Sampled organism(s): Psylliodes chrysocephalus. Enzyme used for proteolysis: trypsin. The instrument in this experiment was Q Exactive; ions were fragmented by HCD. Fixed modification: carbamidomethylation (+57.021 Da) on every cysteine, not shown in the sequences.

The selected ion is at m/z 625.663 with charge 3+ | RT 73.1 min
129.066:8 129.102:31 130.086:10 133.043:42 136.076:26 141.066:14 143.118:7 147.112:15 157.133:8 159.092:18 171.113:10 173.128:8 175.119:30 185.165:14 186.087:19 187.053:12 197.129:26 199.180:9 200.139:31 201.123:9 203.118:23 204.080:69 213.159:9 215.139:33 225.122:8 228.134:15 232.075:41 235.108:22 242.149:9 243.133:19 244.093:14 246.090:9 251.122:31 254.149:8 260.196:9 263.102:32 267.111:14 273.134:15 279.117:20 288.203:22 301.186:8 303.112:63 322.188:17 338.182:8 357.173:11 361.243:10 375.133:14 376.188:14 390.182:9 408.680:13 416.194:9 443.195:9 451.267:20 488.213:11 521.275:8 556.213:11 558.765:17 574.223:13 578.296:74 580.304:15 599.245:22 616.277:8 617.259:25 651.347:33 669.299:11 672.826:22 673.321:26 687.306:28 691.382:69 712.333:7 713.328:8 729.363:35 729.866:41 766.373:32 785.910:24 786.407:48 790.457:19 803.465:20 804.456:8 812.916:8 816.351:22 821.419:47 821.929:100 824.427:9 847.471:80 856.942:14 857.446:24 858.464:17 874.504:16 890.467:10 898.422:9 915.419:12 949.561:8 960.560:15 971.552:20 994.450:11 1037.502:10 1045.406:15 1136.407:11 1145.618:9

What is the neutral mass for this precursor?
(m/z − 1.00728) × 3 = 1873.967 Da.

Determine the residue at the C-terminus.
K = lysine.

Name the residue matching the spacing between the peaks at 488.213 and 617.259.
Gap: 129.046 | Match: glutamate (E) | Residue mass: 129.043

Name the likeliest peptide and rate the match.
EIMNEIGQLGVLGCTLK, probability 99%

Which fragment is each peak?
147.11 y1, 260.20 y2, 361.24 y3, 521.28 y4, 578.30 y5, 691.38 y6, 790.46 y7, 847.47 y8, 960.56 y9, 1145.62 y11, 243.13 b2, 488.21 b4, 617.26 b5, 915.42 b8, 129.10 y1-H2O, 130.09 y1-NH3, 225.12 b2-H2O, 599.25 b5-H2O, 712.33 b6-H2O, 713.33 b6-NH3, 215.14 a2, 357.17 int NEI, 375.13 int MNE, 133.04 imm. C(cam)

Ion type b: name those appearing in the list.
b2, b4, b5 and b8.

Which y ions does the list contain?
y1, y2, y3, y4, y5, y6, y7, y8, y9 and y11.